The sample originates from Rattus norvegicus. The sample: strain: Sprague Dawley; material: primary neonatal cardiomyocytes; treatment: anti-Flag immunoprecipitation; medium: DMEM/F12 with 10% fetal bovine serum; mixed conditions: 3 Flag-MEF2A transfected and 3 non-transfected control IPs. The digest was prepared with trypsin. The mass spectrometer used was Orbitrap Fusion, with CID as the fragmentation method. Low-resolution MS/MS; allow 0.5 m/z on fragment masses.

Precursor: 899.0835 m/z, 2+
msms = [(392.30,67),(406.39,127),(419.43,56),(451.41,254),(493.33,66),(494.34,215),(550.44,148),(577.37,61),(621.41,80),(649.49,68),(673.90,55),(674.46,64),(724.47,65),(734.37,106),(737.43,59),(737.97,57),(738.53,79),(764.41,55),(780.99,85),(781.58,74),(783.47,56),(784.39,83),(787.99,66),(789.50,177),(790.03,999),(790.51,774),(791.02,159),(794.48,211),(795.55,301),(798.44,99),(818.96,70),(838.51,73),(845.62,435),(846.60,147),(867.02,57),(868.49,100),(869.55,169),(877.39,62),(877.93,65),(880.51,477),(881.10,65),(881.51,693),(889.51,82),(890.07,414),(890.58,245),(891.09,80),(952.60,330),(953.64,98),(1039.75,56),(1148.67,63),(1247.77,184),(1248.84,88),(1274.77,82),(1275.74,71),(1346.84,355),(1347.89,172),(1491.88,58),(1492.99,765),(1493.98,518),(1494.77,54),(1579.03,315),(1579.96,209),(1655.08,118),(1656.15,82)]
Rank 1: (+304.21)-SQK(+304.21)PVVVK(+304.21) (strong, 95%)
Modifications: an iTRAQ 8-plex tag on the N-terminus, an iTRAQ 8-plex tag on K3 and an iTRAQ 8-plex tag on K8 | Elemental formula: C61[13C]21H145N20[15N]3O20 | Calculated monoisotopic mass: 1796.1652 Da | Error: -7.1 ppm | Bonds covered: 5 of 7 | Measured neutral mass: 1796.152 Da | Order taken from the database: Q2-K3, P4-V5
Explained peaks:
ion	m/z
b1	392.30
y1	451.41
y2	550.44
y3	649.49
b7²⁺	673.90
y5	845.62
y5 isotope	846.60
prec-H2O²⁺	890.07
b3	952.60
b3 isotope	953.64
b5	1148.67
b6	1247.77
b6 isotope	1248.84
b7	1346.84
b7 isotope	1347.89